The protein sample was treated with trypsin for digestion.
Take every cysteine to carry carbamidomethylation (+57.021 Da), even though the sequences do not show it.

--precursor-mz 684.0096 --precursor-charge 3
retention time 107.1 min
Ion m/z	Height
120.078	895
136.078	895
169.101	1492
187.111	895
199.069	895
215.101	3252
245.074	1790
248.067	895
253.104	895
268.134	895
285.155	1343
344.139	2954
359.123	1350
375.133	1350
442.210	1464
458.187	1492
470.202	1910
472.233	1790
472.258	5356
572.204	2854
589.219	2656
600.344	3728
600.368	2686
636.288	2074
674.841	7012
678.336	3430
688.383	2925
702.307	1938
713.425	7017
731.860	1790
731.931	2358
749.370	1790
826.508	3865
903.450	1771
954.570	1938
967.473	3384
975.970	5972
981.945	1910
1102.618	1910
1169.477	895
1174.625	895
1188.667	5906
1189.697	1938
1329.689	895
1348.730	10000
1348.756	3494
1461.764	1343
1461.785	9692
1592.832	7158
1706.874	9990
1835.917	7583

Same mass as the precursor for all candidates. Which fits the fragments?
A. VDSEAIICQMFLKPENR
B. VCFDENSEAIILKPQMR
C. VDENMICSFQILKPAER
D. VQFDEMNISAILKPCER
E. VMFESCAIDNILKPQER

Candidate C: VDENMICSFQILKPAER. Matching the b and y ions to the spectrum gives 3 for A, 1 for B, 17 for C, 1 for D and 1 for E.

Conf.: almost certain, 99%
Fragment ions:
120.078 → Imm-F
187.111 → a2
215.101 → b2
245.074 → int DE
248.067 → int CS
344.139 → b3
375.133 → int ENM
458.187 → b4
472.258 → y4
572.204 → b5-17
589.219 → b5
600.344 → y5
678.336 → precursor-17^3
702.307 → b6
713.425 → y6
826.508 → y7
954.570 → y8
967.473 → y16-17^2
975.970 → y16^2
1188.667 → y10
1348.730 → y11
1461.785 → y12
1592.832 → y13
1706.874 → y14
1835.917 → y15